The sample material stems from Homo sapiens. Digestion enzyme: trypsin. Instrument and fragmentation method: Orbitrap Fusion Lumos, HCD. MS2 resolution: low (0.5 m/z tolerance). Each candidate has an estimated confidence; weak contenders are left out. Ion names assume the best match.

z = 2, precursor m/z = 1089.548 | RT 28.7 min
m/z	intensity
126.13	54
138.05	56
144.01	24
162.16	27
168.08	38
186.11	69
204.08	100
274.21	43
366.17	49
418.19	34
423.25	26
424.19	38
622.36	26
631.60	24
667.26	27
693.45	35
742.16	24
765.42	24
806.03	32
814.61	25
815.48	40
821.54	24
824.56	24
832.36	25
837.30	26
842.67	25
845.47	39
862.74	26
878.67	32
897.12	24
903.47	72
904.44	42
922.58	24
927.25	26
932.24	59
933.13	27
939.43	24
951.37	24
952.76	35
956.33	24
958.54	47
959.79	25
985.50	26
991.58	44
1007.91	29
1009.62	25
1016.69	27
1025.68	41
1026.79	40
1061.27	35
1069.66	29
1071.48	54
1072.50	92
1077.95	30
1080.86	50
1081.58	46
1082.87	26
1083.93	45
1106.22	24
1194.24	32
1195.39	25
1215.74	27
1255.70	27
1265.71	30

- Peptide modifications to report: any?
  No, there is none to report.

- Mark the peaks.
  423.25: y3
622.36: y5
693.45: y6
821.54: y7
958.54: y8
1215.74: y10
932.24: y16++
1016.69: b18++
1069.66: y9-H2O
832.36: b8-H2O
1080.86: precursor-H2O++

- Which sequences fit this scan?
  1) VTDANYGELQEHKAQAYLK [very strong]